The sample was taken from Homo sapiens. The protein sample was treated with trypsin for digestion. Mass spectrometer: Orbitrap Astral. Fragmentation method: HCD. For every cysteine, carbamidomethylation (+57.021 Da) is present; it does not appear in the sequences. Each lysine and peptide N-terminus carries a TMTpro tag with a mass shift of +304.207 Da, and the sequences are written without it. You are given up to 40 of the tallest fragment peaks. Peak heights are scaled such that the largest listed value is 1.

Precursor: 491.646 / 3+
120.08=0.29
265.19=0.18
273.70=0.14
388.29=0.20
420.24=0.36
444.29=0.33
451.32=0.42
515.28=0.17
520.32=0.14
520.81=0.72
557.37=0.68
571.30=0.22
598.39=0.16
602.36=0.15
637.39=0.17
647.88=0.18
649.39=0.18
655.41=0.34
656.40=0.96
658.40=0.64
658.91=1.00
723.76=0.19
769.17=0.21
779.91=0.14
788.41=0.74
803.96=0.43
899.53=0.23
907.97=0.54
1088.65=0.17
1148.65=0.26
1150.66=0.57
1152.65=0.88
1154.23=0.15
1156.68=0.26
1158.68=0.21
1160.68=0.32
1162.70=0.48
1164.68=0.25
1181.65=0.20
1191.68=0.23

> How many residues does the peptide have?
7 residues in total.

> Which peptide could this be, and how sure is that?
RIPFGFK (secure, 99%)

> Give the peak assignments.
451.32  y1 +K
598.39  y2 +F
655.41  y3 +G
899.53  y5 +PF
637.39  y3-H2O
557.37  b2-NH3
120.08  F immonium

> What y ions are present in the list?
y1, y2, y3 and y5.

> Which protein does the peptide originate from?
DNA-directed RNA polymerase II subunit RPB1 (POLR2A, P24928), residues 797 to 803.

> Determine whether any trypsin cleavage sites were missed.
It contains 1, located after R1.

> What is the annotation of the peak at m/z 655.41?
m/z 655.41, ion y3, the last 3 residues (GFK), charge 1+.